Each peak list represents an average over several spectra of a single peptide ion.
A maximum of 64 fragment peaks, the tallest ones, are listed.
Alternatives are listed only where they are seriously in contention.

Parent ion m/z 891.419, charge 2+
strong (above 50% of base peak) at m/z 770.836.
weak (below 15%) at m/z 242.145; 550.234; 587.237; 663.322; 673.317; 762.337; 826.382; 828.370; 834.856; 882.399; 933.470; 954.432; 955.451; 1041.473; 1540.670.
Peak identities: y13^2 = 770.836, y9 = 1041.473, y6 = 826.382, y14^2 = 834.856, y13 = 1540.670, b2 = 242.145, y8 = 954.432, y13-NH3^2 = 762.337, y5 = 663.322, y4 = 550.234, b7 = 828.370, precursor-H2O^2 = 882.399, int PDTWS = 587.237, y8 M+1 = 955.451
Best match: IQPDTWSGAYLC[Carbamidomethyl]WGK (99%)
Explained intensity: 97%
Order not shown by the fragments: P3-W6, G8-A9, C12-K15

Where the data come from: This one is from Zea mays. Fragmentation mode: CID.